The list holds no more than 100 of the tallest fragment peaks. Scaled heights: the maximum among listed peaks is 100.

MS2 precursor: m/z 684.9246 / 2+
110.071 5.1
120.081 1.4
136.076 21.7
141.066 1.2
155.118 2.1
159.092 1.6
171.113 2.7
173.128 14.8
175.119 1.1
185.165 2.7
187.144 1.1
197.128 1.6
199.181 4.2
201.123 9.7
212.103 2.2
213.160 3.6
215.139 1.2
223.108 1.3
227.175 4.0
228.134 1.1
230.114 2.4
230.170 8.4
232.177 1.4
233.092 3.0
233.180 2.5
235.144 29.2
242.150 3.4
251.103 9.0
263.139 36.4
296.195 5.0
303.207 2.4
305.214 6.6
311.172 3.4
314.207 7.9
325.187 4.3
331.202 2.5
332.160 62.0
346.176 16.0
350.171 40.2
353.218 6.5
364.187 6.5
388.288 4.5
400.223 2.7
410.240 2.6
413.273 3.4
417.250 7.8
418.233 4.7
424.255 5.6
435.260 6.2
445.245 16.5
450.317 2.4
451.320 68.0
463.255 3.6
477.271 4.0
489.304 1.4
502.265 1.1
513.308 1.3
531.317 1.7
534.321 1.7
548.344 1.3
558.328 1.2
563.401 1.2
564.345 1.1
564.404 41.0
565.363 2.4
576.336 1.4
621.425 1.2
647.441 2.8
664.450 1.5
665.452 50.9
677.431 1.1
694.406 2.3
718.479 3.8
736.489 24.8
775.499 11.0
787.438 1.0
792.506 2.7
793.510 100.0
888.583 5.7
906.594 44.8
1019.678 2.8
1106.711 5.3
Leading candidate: VYSILGATLK[+304.2071]
Confidence: secure, 99%
Formula: C58[13C]7H110N12[15N]2O17
Matched intensity: 87%
Backbone bonds with an ion: 8 of 9
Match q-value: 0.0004
Protein match: WD repeat-containing protein 1 (Wdr1, Q5RKI0)
Location: 471-480
Protein's organism: Rattus norvegicus
Observed mass: 1367.835 Da
Identified fragments: 451.32 -> y1+ | 564.40 -> y2+ | 665.45 -> y3+ | 736.49 -> y4+ | 793.51 -> y5+ | 906.59 -> y6+ | 1019.68 -> y7+ | 1106.71 -> y8+ | 263.14 -> b2+ | 350.17 -> b3+ | 463.26 -> b4+ | 576.34 -> b5+ | 647.44 -> y3-H2O+ | 718.48 -> y4-H2O+ | 775.50 -> y5-H2O+ | 888.58 -> y6-H2O+ | 332.16 -> b3-H2O+ | 445.25 -> b4-H2O+ | 558.33 -> b5-H2O+ | 787.44 -> b8-H2O+ | 235.14 -> a2+ | 435.26 -> a4+ | 548.34 -> a5+ | 171.11 -> internal LG | 173.13 -> internal SI-CO | 187.14 -> internal TL-CO | 197.13 -> internal TL-H2O | 199.18 -> internal IL-CO | 201.12 -> internal SI | 212.10 -> internal GAT-H2O | 215.14 -> internal TL | 223.11 -> internal YS-CO | 227.18 -> internal IL | 230.11 -> internal GAT | 233.09 -> internal YS-H2O | 242.15 -> internal LGA | 251.10 -> internal YS | 296.20 -> internal SIL-H2O | 314.21 -> internal SIL | 346.18 -> internal YSI-H2O | 364.19 -> internal YSI | 477.27 -> internal YSIL | 136.08 -> immonium Y | 305.21 -> cleaved tag

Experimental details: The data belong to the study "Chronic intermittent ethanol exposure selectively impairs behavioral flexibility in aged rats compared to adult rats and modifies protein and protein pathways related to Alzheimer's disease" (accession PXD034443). Sample: Rattus norvegicus. Conditions of this sample: material: hippocampus; time: young adult (8 weeks old at start); tmt mix: ethanol gavage and water gavage rats; fraction: 16. The digestion used trypsin. The peptides were measured on Q Exactive HF.